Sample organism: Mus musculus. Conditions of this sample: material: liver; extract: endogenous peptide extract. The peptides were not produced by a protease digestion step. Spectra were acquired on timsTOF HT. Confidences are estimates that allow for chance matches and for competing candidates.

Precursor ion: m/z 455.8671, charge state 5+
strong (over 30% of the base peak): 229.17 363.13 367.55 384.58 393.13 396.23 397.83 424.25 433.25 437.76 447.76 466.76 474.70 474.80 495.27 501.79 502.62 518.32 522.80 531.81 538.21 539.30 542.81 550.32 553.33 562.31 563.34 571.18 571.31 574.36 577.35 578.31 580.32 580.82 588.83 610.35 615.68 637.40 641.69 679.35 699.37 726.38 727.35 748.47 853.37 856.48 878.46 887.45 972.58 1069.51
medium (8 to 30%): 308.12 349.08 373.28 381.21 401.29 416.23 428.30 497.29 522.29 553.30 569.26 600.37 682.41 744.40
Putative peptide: GIGHRVKSINNPDMRVQILK
ID confidence: 0.90
Modified residues: none
Mass error: +10.9 ppm
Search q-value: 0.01
Protein match: ATP-citrate synthase (Acly, Q91V92)
Neutral mass: 2274.299 Da
Peaks accounted for: 373.28 is y_3, 501.79 is y_8++, 550.32 is y_9++, 474.80 is b_9++, 531.81 is b_10++, 588.83 is b_11++, 522.80 is b_10-H2O++, 580.32 is b_11-NH3++, 580.82 is b_11-NH3++ isotope